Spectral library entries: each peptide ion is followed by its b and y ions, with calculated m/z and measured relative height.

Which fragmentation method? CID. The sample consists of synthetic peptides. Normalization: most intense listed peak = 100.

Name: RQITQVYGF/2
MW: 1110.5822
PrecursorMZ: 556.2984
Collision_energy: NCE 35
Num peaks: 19
166.086 17 y1
223.108 41 y2
250.153 1 b4^2
285.167 1 b2
314.182 1 b5^2
363.716 7 b6^2
386.171 60 y3
398.251 18 b3
445.248 23 b7^2
473.759 100 b8^2
485.239 16 y4
499.299 7 b4
613.298 8 y5
627.357 21 b5
714.346 12 y6
726.426 84 b6
827.430 3 y7
889.489 90 b7
946.510 56 b8

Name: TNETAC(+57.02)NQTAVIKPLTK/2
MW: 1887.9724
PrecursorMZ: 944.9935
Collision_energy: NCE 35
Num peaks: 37
345.140 5 b3
361.245 3 y3
435.295 1 y8^2
446.188 1 b4
458.297 100 y4
517.225 6 b5
549.848 1 y10^2
586.392 62 y5
677.256 3 b6
686.884 6 y12^2
699.476 35 y6
716.348 2 b13^2
722.403 12 y13^2
772.927 37 y14^2
791.299 5 b7
798.545 35 y7
821.417 2 b15^2
837.448 25 y15^2
869.582 25 y8
871.941 7 b16^2
894.470 9 y16^2
919.357 8 b8
970.630 25 y9
1020.405 5 b9
1091.442 6 b10
1098.688 10 y10
1190.511 23 b11
1212.731 24 y11
1303.595 31 b12
1372.762 31 y12
1431.690 12 b13
1443.799 19 y13
1528.742 2 b14
1544.846 6 y14
1641.827 3 b15
1673.889 1 y15
1742.874 1 b16

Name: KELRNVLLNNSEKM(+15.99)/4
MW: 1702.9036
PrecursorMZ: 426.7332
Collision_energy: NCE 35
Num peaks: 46
129.576 4 b2^2
147.578 1 y2^2
166.053 6 y1
176.448 1 b4^3
186.118 1 b3^2
212.099 1 y3^2
214.462 1 b5^3
255.615 13 y4^2
258.145 3 b2
264.169 1 b4^2
285.180 1 b7^3
294.148 17 y2
312.637 10 y5^2
321.190 1 b5^2
322.875 5 b8^3
360.889 25 b9^3
369.658 4 y6^2
370.724 10 b6^2
371.229 10 b3
423.191 1 y3
426.200 1 y7^2
427.266 9 b7^2
445.235 1 y11^3
470.928 11 b12^3
482.742 1 y8^2
482.929 1 y12^3
483.808 60 b8^2
510.223 31 y4
513.626 8 b13^3
525.943 2 y13^3
527.330 1 b4
532.276 25 y9^2
540.830 95 b9^2
589.298 16 y10^2
597.851 100 b10^2
624.266 8 y5
641.367 4 b11^2
641.373 4 b5
667.348 1 y11^2
705.889 3 b12^2
738.309 1 y6
740.441 1 b6
788.412 1 y13^2
851.393 1 y7
853.525 1 b7
966.609 1 b8

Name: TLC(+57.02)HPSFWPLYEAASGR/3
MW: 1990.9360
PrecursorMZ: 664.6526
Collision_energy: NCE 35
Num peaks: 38
215.139 3 b2
231.127 1 y5^2
232.140 9 y2
305.144 1 b5^2
319.172 30 y3
375.170 3 b3
377.180 13 y7^2
390.210 47 y4
422.195 1 b7^2
433.722 1 y8^2
461.247 58 y5
482.248 79 y9^2
512.229 4 b4
515.234 38 b8^2
563.761 38 b9^2
575.288 17 y10^2
590.289 61 y6
609.281 7 b5
620.303 100 b10^2
696.313 2 b6
701.834 75 b11^2
740.865 3 y13^2
753.353 78 y7
766.356 76 b12^2
801.874 80 b13^2
809.394 3 y14^2
837.393 59 b14^2
843.382 10 b7
866.437 19 y8
880.909 42 b15^2
889.409 22 y15^2
909.419 4 b16^2
963.489 26 y9
1029.461 54 b8
1126.514 1 b9
1149.569 1 y10
1239.598 11 b10
1402.661 1 b11

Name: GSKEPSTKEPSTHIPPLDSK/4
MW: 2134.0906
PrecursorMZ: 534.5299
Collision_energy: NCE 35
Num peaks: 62
175.090 1 y3^2
234.145 25 y2
250.129 1 b5^2
273.156 5 b3
280.158 1 y5^2
302.840 1 y8^3
328.684 35 y6^2
344.169 1 b7^2
347.845 1 b10^3
349.172 1 y3
365.533 1 y10^3
385.226 5 y7^2
402.198 17 b4
408.217 2 b8^2
410.538 1 b12^3
453.756 2 y8^2
456.225 100 b13^3
462.256 2 y4
472.738 13 b9^2
499.251 5 b5
504.280 5 y9^2
517.279 12 y14^3
521.264 5 b10^2
526.270 11 b15^3
546.290 1 y15^3
547.796 2 y10^2
558.621 1 b16^3
559.309 7 y5
564.780 2 b11^2
578.640 18 y16^3
586.283 3 b6
596.316 14 b17^3
596.322 14 y11^2
615.304 13 b12^2
621.655 15 y17^3
634.658 40 b18^3
656.361 93 y6
660.843 3 y12^2
663.669 3 b19^3
664.353 5 y18^3
683.833 83 b13^2
687.331 5 b7
693.364 3 y19^3
724.891 1 y13^2
740.376 57 b14^2
769.445 5 y7
775.415 1 y14^2
788.902 2 b15^2
815.426 4 b8
837.428 1 b16^2
867.457 1 y16^2
906.504 1 y8
944.468 1 b9
951.484 1 b18^2
995.000 1 b19^2
1007.552 1 y9
1039.542 1 y19^2
1041.521 1 b10
1094.584 1 y10
1128.553 1 b11
1191.637 1 y11
1229.601 1 b12

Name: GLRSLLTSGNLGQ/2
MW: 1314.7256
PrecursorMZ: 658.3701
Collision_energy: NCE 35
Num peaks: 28
204.098 11 y2
317.182 9 y3
327.214 8 b3
371.235 1 b7^2
414.246 4 b4
414.751 4 b8^2
431.225 4 y4
443.261 1 b9^2
488.246 14 y5
500.283 5 b10^2
527.330 25 b5
573.317 4 y11^2
575.278 38 y6
585.336 11 b12^2
629.859 19 y12^2
640.414 100 b6
676.326 54 y7
741.462 57 b7
789.410 20 y8
828.494 31 b8
885.515 10 b9
902.494 5 y9
989.526 8 y10
999.558 31 b10
1112.642 76 b11
1145.627 1 y11
1169.664 47 b12
1258.711 1 y12

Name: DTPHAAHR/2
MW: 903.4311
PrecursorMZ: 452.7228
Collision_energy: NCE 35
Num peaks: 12
175.119 6 y1
217.082 4 b2
296.159 12 y5^2
312.178 6 y2
344.686 100 y6^2
383.215 5 y3
395.209 34 y7^2
451.194 1 b4
591.311 6 y5
593.268 1 b6
688.364 13 y6
730.327 11 b7

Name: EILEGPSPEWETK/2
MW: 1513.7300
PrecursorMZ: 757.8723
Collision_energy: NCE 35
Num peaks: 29
243.134 12 b2
248.160 3 y2
356.218 5 b3
377.203 4 y3
395.193 1 y6^2
438.709 1 y7^2
485.261 10 b4
487.235 1 y8^2
515.746 5 y9^2
542.282 7 b5
563.282 11 y4
580.267 8 y10^2
636.809 46 y11^2
639.335 1 b6
692.325 1 y5
693.351 2 y12^2
726.367 7 b7
789.378 28 y6
823.420 1 b8
876.410 3 y7
952.462 5 b9
973.463 56 y8
1030.484 100 y9
1138.542 5 b10
1159.527 29 y10
1267.584 6 b11
1272.611 10 y11
1368.632 3 b12
1385.695 1 y12

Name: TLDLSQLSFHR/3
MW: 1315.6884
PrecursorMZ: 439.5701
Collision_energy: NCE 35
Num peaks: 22
156.593 1 y2^2
175.119 4 y1
215.139 100 b2
230.127 1 y3^2
273.643 6 y4^2
312.178 9 y2
330.166 31 b3
330.185 31 y5^2
394.214 4 y6^2
443.250 1 b4
459.246 13 y3
494.272 54 y8^2
530.282 1 b5
571.796 2 b10^2
608.328 36 y10^2
658.341 7 b6
659.362 22 y5
771.425 2 b7
787.421 2 y6
858.457 1 b8
874.453 3 y7
1005.525 1 b9

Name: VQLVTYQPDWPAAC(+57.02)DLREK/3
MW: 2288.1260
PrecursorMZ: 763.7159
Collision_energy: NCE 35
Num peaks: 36
228.134 6 b2
276.155 1 y2
341.218 13 b3
410.703 1 y6^2
432.257 1 y3
440.287 6 b4
446.221 1 y7^2
481.740 1 y8^2
530.266 1 y9^2
541.334 2 b5
545.341 1 y4
623.306 5 y10^2
660.367 1 y5
680.819 1 y11^2
704.398 5 b6
729.346 29 y12^2
793.375 13 y13^2
820.398 1 y6
832.456 4 b7
874.907 37 y14^2
891.435 1 y7
925.431 100 y15^2
929.509 1 b8
962.472 1 y8
1044.536 1 b9
1059.525 1 y9
1072.017 1 b18^2
1095.536 1 y18^2
1230.615 1 b10
1245.604 2 y10
1327.668 1 b11
1360.631 1 y11
1398.705 1 b12
1457.684 1 y12
1629.773 1 b14
1744.800 1 b15